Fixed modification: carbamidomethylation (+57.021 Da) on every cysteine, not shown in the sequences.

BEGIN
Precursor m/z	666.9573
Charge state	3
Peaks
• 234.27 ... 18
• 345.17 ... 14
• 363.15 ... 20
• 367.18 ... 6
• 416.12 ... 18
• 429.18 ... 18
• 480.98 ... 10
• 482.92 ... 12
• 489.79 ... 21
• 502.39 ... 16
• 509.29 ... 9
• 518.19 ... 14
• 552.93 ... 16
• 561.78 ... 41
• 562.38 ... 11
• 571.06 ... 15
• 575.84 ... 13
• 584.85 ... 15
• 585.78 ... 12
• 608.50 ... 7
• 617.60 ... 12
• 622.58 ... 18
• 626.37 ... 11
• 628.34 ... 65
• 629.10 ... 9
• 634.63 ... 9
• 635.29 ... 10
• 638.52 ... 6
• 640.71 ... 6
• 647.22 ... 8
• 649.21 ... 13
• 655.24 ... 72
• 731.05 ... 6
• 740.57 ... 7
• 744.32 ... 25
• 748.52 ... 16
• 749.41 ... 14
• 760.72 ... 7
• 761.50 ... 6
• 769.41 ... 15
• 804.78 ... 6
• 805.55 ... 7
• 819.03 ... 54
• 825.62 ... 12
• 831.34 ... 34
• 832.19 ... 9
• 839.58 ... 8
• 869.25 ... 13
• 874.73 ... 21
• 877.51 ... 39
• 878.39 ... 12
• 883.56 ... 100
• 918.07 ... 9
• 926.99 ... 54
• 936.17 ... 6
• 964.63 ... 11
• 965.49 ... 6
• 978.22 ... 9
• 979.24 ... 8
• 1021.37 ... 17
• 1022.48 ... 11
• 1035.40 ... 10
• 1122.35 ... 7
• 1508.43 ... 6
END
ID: KYVEDLESGFSS[Phospho]DVESK
Estimated confidence: 95%
Modified residues: phosphorylation on S12
Molecular formula: C83H128N19O36P
Precursor mass error: -0.3 ppm
Intensity explained: 71%
Bonds covered: 14 of 16
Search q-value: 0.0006
Order taken from the database: Y2-V3, S12-D13
Labelled peaks:
y2 234.27
y3-H2O 345.17
y3 363.15
y7-H3PO4 2+ 367.18
y7 2+ 416.12
b8 2+ 482.92
y8 2+ 489.79
b4-H2O or b9-H2O 2+ 502.39
y9-H2O 2+ 509.29
y9 2+ 518.19
y10-H2O 2+ 552.93
y10 2+ 561.78
b10-H2O 2+ 575.84
b10 2+ 584.85
y11 2+ 626.37
b11 2+ 628.34
prec-H3PO4 3+ 634.63
b5 635.29
y13 2+ 740.57
y6 744.32
b6 748.52
b13 2+ 769.41
y14 2+ 804.78
b14 2+ 819.03
y7 831.34
y7 iso1 832.19
b7 877.51
b7 iso1 878.39
b15 2+ 883.56
b16-H2O 2+ 918.07
b16 2+ 926.99
y16 2+ 936.17
b8 964.63
b8 iso1 965.49
y8 978.22
b9 1021.37
b9 iso1 1022.48
y9 1035.40
y10 1122.35

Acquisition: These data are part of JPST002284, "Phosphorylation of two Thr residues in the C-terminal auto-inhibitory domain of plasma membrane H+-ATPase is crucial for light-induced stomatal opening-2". The sample material stems from Arabidopsis thaliana. Phosphoproteome analysis of Arabidopsis guard cell protoplasts from wild type and phot1-5 phot2-1 mutant, kept under red light with or without a blue light pulse. The aim is to find which H+-ATPase sites are phosphorylated in response to blue light in a phototropin-dependent way. Sample conditions: material: guard cell protoplasts; extract: phosphopeptide enrichment (HAMMOC titania). Protease for the digest: trypsin. The measurements were made on LTQ Orbitrap. Fragments were measured at unit resolution, so match them within 0.5 m/z.